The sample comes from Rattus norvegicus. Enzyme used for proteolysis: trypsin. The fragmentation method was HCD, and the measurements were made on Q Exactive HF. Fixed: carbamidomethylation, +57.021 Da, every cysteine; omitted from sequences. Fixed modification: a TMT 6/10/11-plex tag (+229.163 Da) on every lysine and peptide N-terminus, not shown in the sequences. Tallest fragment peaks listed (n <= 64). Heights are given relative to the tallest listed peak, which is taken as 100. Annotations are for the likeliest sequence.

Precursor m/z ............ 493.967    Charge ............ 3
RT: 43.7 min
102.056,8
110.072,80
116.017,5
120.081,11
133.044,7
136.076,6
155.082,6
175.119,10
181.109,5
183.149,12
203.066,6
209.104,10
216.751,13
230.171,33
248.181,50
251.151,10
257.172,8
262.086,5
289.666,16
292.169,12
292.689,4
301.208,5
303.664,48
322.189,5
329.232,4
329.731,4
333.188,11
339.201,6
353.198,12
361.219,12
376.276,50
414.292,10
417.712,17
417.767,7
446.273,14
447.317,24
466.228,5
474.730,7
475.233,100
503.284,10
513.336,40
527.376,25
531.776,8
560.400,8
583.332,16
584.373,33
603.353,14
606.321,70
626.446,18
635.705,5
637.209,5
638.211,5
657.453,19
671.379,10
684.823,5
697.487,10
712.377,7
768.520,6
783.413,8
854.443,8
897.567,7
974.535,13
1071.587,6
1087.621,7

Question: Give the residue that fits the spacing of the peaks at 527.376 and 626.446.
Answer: The observed gap, 99.070, agrees with the residue mass of valine (V), 99.068.

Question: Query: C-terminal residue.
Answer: R = arginine.

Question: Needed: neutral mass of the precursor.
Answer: 1478.879 Da, the result of (m/z minus 1.00728) times 3.

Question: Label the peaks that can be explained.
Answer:
y1 +R: 175.119
y3 +SA: 333.188
y4 +L: 446.273
y5 +H: 583.332
y5^2: 292.169
y6 +E: 712.377
y7 +A: 783.413
y8 +A: 854.443
b1 +A: 301.208
b2 +L: 414.292
b3 +L: 527.376
b4 +V: 626.446
b5 +A: 697.487
b6 +A: 768.520
b7 +E: 897.567
Imm-E: 102.056
Imm-H: 110.072
tag ion: 230.171

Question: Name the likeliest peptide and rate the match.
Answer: ALLVAAEHLSAR
Certainty: 99%

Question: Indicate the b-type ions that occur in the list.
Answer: b1, b2, b3, b4, b5, b6 and b7.

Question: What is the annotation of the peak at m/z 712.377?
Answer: The ion at m/z 712.377 is y6, corresponding to the last 6 residues (EHLSAR), charge 1+.

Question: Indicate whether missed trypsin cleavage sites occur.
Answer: No, none.

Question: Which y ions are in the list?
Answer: y1, y3, y4, y5, y6, y7 and y8.